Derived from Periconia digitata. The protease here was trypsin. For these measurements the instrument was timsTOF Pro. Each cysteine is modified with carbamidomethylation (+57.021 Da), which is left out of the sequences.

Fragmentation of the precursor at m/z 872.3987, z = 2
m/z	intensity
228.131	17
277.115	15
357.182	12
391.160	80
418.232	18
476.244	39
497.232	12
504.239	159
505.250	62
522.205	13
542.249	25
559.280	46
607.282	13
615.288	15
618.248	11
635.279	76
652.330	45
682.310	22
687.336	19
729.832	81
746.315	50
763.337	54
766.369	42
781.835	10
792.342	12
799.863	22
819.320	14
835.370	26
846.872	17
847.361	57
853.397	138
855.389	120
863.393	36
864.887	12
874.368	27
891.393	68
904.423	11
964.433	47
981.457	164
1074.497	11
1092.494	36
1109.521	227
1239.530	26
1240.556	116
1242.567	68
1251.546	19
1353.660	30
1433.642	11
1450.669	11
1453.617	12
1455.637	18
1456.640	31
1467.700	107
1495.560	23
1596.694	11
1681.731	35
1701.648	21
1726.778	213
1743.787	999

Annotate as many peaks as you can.
228.131 (int NL), 277.115 (b2), 391.160 (b3), 418.232 (y4), 504.239 (b4), 505.250 (y5), 618.248 (b5-NH3), 635.279 (b5), 652.330 (y6), 746.315 (b6-NH3), 763.337 (b6), 766.369 (y7), 853.397 (y8), 863.393 (p-H2O(2+)), 874.368 (b7-NH3), 891.393 (b7), 964.433 (y9-NH3), 981.457 (y9), 1092.494 (b9), 1109.521 (y10), 1239.530 (b10), 1240.556 (y11), 1353.660 (y12), 1450.669 (y13-NH3), 1455.637 (b12), 1456.640 (b12+i), 1467.700 (y13), 1596.694 (y14), 1743.787 (p)

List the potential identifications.
FENLMQQSNFSEAAK
Posterior probability: 99%
Other possibilities: n/a